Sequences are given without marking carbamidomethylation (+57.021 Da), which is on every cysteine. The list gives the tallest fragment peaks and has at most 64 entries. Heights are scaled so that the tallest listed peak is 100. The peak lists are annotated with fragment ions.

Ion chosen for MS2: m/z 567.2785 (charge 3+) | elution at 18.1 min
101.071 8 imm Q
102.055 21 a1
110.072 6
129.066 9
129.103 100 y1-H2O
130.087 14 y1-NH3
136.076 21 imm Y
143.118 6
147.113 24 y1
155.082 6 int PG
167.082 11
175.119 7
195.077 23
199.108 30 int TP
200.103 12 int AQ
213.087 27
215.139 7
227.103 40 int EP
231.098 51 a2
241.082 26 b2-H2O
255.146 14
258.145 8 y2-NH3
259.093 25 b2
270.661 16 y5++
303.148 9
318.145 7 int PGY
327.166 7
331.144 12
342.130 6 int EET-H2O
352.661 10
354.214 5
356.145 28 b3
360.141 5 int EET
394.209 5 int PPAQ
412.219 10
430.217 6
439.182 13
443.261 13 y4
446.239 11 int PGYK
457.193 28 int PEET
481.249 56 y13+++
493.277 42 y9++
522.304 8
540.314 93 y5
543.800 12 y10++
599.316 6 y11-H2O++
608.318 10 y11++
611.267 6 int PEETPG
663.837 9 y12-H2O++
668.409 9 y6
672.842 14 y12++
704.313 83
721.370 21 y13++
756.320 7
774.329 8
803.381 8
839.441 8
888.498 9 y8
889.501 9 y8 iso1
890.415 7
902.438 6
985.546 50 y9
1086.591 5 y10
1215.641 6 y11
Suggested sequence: EEPEETPGYKPPAQK
P(correct): 99%
PTMs: none | Theoretical neutral mass: 1698.8101 Da | Precursor mass error: +2.1 ppm | Matched intensity: 73% | Bonds covered: 10 of 14 | Source protein: Rho GDP-dissociation inhibitor 3 (LOC116295375, A0A6P8HUR1) | Precursor neutral mass: 1698.814 Da | Specificity: one end was not made by the enzyme

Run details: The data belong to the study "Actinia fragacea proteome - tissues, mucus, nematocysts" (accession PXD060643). The biological material was derived from Actinia fragacea. enzyme=trypsin. Measured on Q Exactive HF (HCD).